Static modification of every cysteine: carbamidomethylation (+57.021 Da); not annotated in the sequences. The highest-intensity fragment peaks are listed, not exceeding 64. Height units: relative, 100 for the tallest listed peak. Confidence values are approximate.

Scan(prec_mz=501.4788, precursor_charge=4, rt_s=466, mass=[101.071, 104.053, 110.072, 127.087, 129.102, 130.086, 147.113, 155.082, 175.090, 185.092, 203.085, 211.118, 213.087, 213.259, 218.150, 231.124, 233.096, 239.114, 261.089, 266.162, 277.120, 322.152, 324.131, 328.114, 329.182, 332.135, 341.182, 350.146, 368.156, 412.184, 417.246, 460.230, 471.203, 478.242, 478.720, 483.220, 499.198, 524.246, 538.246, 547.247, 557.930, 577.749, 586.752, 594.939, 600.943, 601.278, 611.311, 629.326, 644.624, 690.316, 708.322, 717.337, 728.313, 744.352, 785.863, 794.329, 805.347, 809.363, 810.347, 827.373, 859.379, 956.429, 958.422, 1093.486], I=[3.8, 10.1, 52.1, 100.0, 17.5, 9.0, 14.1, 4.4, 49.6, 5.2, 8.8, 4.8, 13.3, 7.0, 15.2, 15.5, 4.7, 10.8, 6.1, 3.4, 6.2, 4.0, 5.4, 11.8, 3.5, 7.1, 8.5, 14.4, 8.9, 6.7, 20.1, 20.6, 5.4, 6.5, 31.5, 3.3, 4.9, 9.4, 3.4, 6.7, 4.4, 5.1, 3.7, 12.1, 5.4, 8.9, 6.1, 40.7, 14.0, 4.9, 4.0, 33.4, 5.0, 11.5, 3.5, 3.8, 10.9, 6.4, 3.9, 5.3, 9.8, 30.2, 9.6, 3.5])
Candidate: AMETHPDKHPDDPDAQAK
Match probability: 99%
Other possibilities: nothing close
PTMs: none
Elemental formula: C83H127N25O31S
Theoretical neutral mass: 2001.8851 Da
Mass error: +0.5 ppm
Explained intensity: 68%
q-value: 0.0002
Neutral mass: 2001.886 Da
Residues whose order the peaks leave open: P6-K8, P13-D14, A15-Q16
Fragment matches: 101.071 is Q immonium, 104.053 is M immonium, 110.072 is H immonium, 129.102 is y1-H2O+, 130.086 is y1-NH3+, 147.113 is y1+, 175.090 is a2+, 185.092 is int PD-CO, 203.085 is b2+, 211.118 is int TH-CO, 213.087 is int PD, 218.150 is y2+, 233.096 is int ME-CO, 239.114 is int TH, 261.089 is int ME, 266.162 is int KH, 328.114 is int PDD, 329.182 is y3-NH3+, 341.182 is int PDK, 350.146 is int HPD, 368.156 is int ETH, 412.184 is int PDAQ, 417.246 is y4+, 478.242 is int HPDK, 478.720 is y9++, 483.220 is int PDAQA, 499.198 is int METH, 538.246 is y10-H2O++, 547.247 is y10++, 557.930 is y15+++, 600.943 is y16+++, 601.278 is y16+++ isotope, 611.311 is y6-H2O+, 629.326 is y6+, 644.624 is y17+++, 690.316 is int PDKHPD, 717.337 is y13++, 744.352 is y7+, 785.863 is y14++, 859.379 is y8+, 956.429 is y9+, 1093.486 is y10+

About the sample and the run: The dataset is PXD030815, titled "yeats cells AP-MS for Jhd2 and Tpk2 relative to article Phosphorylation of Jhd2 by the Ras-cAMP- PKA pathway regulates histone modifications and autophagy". Sampled organism(s): Saccharomyces cerevisiae. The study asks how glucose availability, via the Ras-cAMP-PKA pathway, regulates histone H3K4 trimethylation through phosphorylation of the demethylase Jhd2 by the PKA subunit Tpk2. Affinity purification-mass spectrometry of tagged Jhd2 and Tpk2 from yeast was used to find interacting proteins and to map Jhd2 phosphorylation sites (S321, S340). enzyme=trypsin. The peptide ions were fragmented by HCD; the mass spectrometer was Q Exactive HF.